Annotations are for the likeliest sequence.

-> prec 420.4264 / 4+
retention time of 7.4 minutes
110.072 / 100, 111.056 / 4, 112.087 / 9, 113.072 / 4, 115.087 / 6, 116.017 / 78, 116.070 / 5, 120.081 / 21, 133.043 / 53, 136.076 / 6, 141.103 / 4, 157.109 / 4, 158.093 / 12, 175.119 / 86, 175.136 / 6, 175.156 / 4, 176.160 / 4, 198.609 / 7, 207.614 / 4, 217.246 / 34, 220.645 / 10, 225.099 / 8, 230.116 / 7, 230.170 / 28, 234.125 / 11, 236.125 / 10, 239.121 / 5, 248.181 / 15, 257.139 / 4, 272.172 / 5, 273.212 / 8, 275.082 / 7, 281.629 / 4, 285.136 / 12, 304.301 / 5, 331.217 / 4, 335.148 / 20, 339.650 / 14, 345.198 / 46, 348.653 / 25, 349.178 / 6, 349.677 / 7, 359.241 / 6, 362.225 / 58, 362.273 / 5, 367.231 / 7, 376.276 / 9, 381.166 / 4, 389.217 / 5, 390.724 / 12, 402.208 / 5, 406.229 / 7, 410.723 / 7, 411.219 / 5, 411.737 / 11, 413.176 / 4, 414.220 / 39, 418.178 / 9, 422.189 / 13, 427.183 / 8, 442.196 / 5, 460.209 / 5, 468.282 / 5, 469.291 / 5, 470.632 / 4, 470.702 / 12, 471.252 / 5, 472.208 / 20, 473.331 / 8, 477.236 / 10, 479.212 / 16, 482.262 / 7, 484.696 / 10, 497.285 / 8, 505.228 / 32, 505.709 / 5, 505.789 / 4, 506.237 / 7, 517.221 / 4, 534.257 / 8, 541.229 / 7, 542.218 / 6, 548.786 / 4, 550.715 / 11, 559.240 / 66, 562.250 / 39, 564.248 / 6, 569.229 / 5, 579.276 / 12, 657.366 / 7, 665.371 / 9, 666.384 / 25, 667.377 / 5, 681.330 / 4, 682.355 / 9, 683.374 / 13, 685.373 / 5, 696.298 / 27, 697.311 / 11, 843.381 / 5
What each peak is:
175.12,y(1)
335.15,y(2)
472.21,y(3)
559.24,y(4)
696.30,y(5)
348.65,y(5) 2+
422.19,y(6) 2+
479.21,y(7) 2+
345.20,b(1)
505.23,b(2)
562.25,b(3)
157.11,y(1)-H2O
158.09,y(1)-NH3
541.23,y(4)-H2O
542.22,y(4)-NH3
339.65,y(5)-H2O 2+
413.18,y(6)-H2O 2+
470.70,y(7)-NH3 2+
550.72,y(8)-NH3 2+
477.24,a(2)
534.26,a(3)
225.10,internal HS
257.14,internal FH-CO
275.08,internal C[Carbamidomethyl]N
285.14,internal FH
110.07,Imm-H
112.09,Imm-R-NH3
120.08,Imm-F
133.04,Imm-C(cam)
230.17,whole tag
Shortlist:
#1 [TMT6plex]-DC[Carbamidomethyl]GC[Carbamidomethyl]NFHSHC[Carbamidomethyl]R - almost certain
Mods: a TMT 6/10/11-plex tag on the N-terminus, carbamidomethylation on C2, carbamidomethylation on C4 and carbamidomethylation on C10; Error: +0.2 ppm; Share of listed intensity explained: 52%; Cleavages seen: 10 of 10; Measured neutral mass: 1677.676 Da; Order not fixed by the main ion series: none

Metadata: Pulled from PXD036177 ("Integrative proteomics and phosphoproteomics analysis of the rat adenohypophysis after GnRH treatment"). Biological source: Rattus norvegicus. Sample details: material: adenohypophysis; multiplexed conditions: negative control and GnRH (gonadorelin) treated. The protease here was trypsin. Instrument used: Q Exactive HF. Fragmentation used: HCD.